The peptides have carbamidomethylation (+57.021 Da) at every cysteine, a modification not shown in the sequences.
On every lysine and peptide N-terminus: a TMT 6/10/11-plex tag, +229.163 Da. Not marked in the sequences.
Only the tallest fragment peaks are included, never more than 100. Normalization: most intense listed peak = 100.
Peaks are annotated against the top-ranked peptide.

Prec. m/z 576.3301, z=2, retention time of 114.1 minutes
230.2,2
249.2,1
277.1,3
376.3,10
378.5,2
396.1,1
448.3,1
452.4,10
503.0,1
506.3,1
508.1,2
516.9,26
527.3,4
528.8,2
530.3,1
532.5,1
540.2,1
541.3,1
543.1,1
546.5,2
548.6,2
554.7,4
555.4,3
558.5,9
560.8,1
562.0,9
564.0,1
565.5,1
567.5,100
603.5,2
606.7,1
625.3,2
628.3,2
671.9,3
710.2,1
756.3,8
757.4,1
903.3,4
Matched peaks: 527.3 = b3 +ALL, 756.3 = b5 +TQ, 903.3 = b6 +F, 567.5 = p-H2O++, 757.4 = b5 M+1
Best candidate: ALLTQFET
Est. probability: 0.95
Modifications: only the fixed ones
Calculated mass: 1150.6437 Da
Mass error: +1.7 ppm
Share of listed intensity explained: 51%
Backbone bonds with an ion: 3 of 7
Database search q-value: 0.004
Neutral mass: 1150.646 Da

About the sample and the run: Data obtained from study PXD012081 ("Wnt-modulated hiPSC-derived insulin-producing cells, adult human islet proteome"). The sample is from Homo sapiens. Recorded for this sample: run type: fraction series; material: hiPSC-derived pancreatic endocrine cells and adult pancreatic islets (mixed in TMT pool); extract: basic pH reversed-phase peptide fraction. For digestion, trypsin was used. For these measurements the instrument was Orbitrap Fusion and fragmentation was done by CID. Fragment tolerance: 0.5 m/z.